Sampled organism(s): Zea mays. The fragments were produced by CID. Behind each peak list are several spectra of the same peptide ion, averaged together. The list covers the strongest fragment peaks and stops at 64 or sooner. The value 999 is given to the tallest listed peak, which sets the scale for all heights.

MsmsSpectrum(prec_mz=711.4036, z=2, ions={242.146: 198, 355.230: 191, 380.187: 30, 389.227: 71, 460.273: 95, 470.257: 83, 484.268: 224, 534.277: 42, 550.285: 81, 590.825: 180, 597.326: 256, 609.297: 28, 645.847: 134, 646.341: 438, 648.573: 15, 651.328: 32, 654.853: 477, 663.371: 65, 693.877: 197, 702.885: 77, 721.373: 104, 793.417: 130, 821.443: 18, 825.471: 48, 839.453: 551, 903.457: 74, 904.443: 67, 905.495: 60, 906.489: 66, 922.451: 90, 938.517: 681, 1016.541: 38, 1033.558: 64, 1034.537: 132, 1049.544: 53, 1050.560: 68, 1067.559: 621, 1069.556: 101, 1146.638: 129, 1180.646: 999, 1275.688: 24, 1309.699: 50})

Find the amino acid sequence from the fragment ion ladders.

Precursor: m/z 711.4036; charge: 2+; neutral mass: 1420.793 Da.

y ladder, read from the C-terminal end, beginning with water plus a proton (19.018):
y(n) 389.227: +370.209 = residues not identified by this step
y(n) 460.273: +71.046 = A
y(n) 597.326: +137.053 = H
y(n) 839.453: +242.127 = a gap that may be E + L/I, or K + N (this step gives no order)
y(n) 938.517: +99.064 = V
y(n) 1067.559: +129.042 = E
y(n) 1180.646: +113.087 = L/I
Difference between MH+ and the last y ion: 241.15 = a gap that may be L/I + Q (this step gives no order)

b series (read from the N-terminus; start 1.007, a proton):
b2 242.146: +241.139 = a gap that may be L/I + Q (this step gives no order)
b3 355.230: +113.084 = L/I
b4 484.268: +129.038 = E
b(n) 825.471: +341.203 = residues not identified by this step
b(n) 1033.558: +208.087 = a gap that may be A + H (this step gives no order)
b(n) 1146.638: +113.080 = L/I
b(n) 1275.688: +129.050 = E
Interval from the last b ion to the full peptide (MH+ less H2O): 128.10 = K

These singly charged ions give only part of the sequence: [241.139 Da]LEV[242.127 Da]HALEK. Leu and Ile weigh the same, so both are written L.

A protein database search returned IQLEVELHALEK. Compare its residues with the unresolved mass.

IQ accounts for the 241.139 gap (calc. 241.143).
EL accounts for the 242.127 gap (calc. 242.127).
Whole peptide: calculated 1420.793 Da, measured 1420.793.

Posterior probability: 99%
Fragment annotation:
* 389.227 = y3
* 460.273 = y4
* 597.326 = y5
* 839.453 = y7
* 938.517 = y8
* 1067.559 = y9
* 534.277 = y9^2+
* 1180.646 = y10
* 590.825 = y10^2+
* 654.853 = y11^2+
* 242.146 = b2
* 355.230 = b3
* 484.268 = b4
* 825.471 = b7
* 1033.558 = b9
* 1146.638 = b10
* 1275.688 = b11
* 821.443 = y7-18
* 1049.544 = y9-18
* 645.847 = y11-18^2+
* 646.341 = y11-17^2+
* 1016.541 = b9-17
* 702.885 = precursor-17^2+
* 380.187 = int ELH
* 470.257 = int QLEV
* 1050.560 = y9-18 isotope